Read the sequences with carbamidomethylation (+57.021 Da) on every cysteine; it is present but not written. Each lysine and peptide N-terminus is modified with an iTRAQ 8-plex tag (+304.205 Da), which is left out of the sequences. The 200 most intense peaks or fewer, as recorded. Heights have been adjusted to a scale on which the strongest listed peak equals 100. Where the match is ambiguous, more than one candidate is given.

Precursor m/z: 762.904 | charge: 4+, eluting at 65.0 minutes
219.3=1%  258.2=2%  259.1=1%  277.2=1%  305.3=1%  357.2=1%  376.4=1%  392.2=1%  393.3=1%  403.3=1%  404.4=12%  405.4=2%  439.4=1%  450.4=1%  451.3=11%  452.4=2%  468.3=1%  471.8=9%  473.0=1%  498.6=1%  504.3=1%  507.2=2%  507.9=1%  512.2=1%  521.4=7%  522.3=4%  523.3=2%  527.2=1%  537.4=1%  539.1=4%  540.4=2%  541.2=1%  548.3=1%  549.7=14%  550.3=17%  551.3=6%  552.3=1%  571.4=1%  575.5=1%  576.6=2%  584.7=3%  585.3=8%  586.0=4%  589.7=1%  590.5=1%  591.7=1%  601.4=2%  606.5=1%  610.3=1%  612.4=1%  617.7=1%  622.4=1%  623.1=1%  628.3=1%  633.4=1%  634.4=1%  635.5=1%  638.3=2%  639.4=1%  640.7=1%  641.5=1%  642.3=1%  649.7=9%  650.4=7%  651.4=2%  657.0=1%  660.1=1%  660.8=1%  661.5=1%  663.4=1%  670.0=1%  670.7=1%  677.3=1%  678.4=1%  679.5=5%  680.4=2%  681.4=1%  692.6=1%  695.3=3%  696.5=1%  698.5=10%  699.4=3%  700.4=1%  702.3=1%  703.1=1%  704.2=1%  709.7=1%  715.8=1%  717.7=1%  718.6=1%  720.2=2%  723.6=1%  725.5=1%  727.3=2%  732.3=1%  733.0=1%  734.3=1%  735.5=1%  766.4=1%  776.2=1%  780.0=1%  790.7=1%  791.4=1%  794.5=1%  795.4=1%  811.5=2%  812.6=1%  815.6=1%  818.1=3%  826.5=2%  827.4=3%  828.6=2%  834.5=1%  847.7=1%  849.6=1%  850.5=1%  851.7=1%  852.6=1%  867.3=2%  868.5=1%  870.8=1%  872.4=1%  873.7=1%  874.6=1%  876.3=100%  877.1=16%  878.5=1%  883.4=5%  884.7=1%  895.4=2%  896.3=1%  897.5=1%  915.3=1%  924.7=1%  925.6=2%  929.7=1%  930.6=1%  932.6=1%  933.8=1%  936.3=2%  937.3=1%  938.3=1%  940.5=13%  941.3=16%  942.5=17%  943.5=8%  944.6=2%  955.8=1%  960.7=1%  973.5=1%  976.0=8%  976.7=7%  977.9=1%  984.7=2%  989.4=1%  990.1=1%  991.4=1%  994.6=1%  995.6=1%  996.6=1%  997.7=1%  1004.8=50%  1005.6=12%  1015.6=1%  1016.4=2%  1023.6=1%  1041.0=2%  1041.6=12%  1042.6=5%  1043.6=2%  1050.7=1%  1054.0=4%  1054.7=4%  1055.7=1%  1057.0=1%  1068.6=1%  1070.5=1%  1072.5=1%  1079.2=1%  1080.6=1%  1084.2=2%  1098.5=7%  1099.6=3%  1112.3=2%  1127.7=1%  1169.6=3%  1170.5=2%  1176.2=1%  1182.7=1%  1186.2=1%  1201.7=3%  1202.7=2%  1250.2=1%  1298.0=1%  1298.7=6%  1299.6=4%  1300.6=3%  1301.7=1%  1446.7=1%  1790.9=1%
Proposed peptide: VFM(+15.99)EDVGAEPGSILTELGGFEVK
Confidence in the match: near certain
Modified residues: oxidation on M3
Calculated monoisotopic mass: 3047.5987 Da
Share of listed intensity explained: 55%
Bonds covered: 11 of 22
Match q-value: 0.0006
Order not shown by the fragments: F2-M3, E4-D5, P10-G19
Annotated peaks:
404.4 b1
405.4 b1 M+1
451.3 y1
452.4 y1 M+1
471.8 b5^2+
549.7 b7^2+
550.3 y2
585.3 b8^2+
649.7 b9^2+
679.5 y3
680.4 y3 M+1
698.5 b3
699.4 b3 M+1
818.1 b13-H2O^2+
826.5 y4
876.3 y14^2+
940.5 y6 or y15^2+
942.5 b5
943.5 b5 M+1
976.0 y16^2+
1004.8 y17^2+
1041.6 b6
1042.6 b6 M+1
1054.0 y18^2+
1098.5 b7
1099.6 b7 M+1
1169.6 b8
1170.5 b8 M+1
1298.7 b9

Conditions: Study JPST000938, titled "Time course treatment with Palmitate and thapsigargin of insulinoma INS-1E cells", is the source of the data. organism=Rattus rattus. Experimental condition: material: INS-1E insulinoma cells; strain: INS-1E. The protease here was trypsin. For these measurements the instrument was LTQ Orbitrap Velos and fragmentation was done by CID. Fragment masses are of low resolution, good to about 0.5 m/z.